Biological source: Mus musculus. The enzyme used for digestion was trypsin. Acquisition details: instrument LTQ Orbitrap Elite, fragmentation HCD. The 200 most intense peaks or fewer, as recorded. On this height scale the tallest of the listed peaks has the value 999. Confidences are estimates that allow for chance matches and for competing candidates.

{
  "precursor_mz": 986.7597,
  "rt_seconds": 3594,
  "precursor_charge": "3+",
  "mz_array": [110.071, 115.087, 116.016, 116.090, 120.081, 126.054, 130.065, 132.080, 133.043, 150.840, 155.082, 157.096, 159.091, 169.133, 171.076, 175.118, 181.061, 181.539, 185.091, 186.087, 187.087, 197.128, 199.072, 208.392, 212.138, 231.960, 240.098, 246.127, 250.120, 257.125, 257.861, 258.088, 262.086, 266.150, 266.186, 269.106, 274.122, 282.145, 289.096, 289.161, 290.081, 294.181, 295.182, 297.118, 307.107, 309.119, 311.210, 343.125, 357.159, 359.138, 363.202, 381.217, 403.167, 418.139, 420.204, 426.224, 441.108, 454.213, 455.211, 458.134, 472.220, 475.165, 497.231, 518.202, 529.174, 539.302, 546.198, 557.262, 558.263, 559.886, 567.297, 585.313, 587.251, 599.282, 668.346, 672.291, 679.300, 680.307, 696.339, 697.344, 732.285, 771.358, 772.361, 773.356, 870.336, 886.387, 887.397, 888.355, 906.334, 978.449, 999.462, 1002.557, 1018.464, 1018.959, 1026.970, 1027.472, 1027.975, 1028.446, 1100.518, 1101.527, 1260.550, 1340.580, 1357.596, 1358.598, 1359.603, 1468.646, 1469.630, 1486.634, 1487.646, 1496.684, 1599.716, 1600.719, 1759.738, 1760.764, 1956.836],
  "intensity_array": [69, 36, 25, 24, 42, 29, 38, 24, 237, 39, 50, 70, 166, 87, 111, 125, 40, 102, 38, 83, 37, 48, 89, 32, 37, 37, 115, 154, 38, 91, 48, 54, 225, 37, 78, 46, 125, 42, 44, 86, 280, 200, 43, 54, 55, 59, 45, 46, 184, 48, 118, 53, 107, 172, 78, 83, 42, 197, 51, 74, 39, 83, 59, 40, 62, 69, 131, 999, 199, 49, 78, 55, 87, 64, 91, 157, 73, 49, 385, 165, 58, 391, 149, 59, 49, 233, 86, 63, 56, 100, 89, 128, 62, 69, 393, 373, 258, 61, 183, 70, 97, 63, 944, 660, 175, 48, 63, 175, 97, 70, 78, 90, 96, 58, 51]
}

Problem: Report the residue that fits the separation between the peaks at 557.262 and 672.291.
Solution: Gap of 115.029 observed, consistent with residue mass 115.027 for aspartate (D).

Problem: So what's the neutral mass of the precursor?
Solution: 2957.257 Da, calculated as (m/z − 1.00728) × 3.

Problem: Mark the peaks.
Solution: y1+ +R = 175.118, y2+ +N = 289.161, y3+ +M = 420.204, y4+ +H = 557.262, y5+ +D = 672.291, y6+ +V = 771.358, y7+ +D = 886.387, y8+ +I = 999.462, y9+ +T = 1100.518, y10+ +C(+57.02) = 1260.550, y11+ +P = 1357.596, y11++ = 679.300, y12+ +E = 1486.634, y13+ +L = 1599.716, y14+ +C(+57.02) = 1759.738, y16++ +PV = 978.449, y17++ +P = 1026.970, b2+ +C(+57.02)E = 290.081, b3+ +Q = 418.139, b4+ +G = 475.165, b5+ +A = 546.198, b6+ +W = 732.285, b8+ +SS = 906.334, y11-NH3+ = 1340.580, y12-H2O+ = 1468.646, y12-NH3+ = 1469.630, y17-NH3++ = 1018.464, b4-NH3+ = 458.134, b5-NH3+ = 529.174, a1+ = 133.043, a2+ = 262.086, a5+ = 518.202, SP-CO internal = 157.096, PV-CO internal = 169.133, SP internal = 185.091, QG internal = 186.087, PV internal = 197.128, C(+57.02)L-CO internal = 246.127, QGA internal = 257.125, HM internal = 269.106, C(+57.02)L internal = 274.122, SPP internal = 282.145, PPV internal = 294.181, PVC(+57.02) internal = 357.159, PC(+57.02)T internal = 359.138, SPPV internal = 381.217, C(+57.02)LE internal = 403.167, PPVC(+57.02) internal = 454.213, PC(+57.02)TI internal = 472.220, PPVC(+57.02)L internal = 567.297, PC(+57.02)TID internal = 587.251, PVC(+57.02)LE internal = 599.282, PPVC(+57.02)LE internal = 696.339, immonium H = 110.071, immonium W = 159.091, PPV internal isotope = 295.182, y4+ isotope = 558.263, PPVC(+57.02)LE internal isotope = 697.344, y6+ isotope = 772.361, y7+ isotope = 887.397, y17-NH3++ isotope = 1018.959, y17++ isotope = 1027.472, y17++ 2nd isotope = 1027.975, y9+ isotope = 1101.527, y11+ isotope = 1358.598, y11+ 2nd isotope = 1359.603, y12+ isotope = 1487.646, y13+ isotope = 1600.719

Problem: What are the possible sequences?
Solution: C(+57.02)EQGAWSSPPVC(+57.02)LEPC(+57.02)TIDVDHMNR (confidence 99%)

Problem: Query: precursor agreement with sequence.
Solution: Referenced to the computed m/z of 986.7594, the error is +0.3 ppm.

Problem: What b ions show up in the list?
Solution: b2, b3, b4, b5, b6 and b8.

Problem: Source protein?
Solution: Coagulation factor XIII B chain (F13b, Q07968), residues 440 to 464.